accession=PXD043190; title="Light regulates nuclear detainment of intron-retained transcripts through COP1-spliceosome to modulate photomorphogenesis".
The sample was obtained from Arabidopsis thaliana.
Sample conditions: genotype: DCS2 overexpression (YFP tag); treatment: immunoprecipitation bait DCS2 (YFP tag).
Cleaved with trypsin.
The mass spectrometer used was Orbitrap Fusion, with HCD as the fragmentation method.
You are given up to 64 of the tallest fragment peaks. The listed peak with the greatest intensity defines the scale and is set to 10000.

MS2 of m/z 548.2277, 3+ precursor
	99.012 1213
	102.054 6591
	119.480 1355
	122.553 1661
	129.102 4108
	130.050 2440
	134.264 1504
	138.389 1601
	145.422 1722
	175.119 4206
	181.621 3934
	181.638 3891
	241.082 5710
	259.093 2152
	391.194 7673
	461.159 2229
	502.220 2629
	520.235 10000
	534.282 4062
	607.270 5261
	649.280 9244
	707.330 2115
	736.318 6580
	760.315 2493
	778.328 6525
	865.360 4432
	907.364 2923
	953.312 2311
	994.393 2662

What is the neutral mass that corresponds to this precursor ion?
M = (m/z − 1.00728) × 3 = 1641.661 Da.

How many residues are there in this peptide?
Peptide length = 13 residues.

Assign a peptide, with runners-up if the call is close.
KYGEEEEEEESER
Match confidence: 99%

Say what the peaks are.
- 175.12: y1
- 391.19: y3
- 520.24: y4
- 649.28: y5
- 778.33: y6
- 907.36: y7
- 607.27: b5
- 736.32: b6
- 865.36: b7
- 994.39: b8
- 502.22: y4-H2O
- 760.32: y6-H2O
- 241.08: int(EE-H2O)
- 259.09: int(EE)
- 102.05: imm(E)

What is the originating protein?
Cellulose synthase-like protein E1 (CSLE1, Q8VZK9), residues 393 to 405; number of other genes with the same peptide: 2.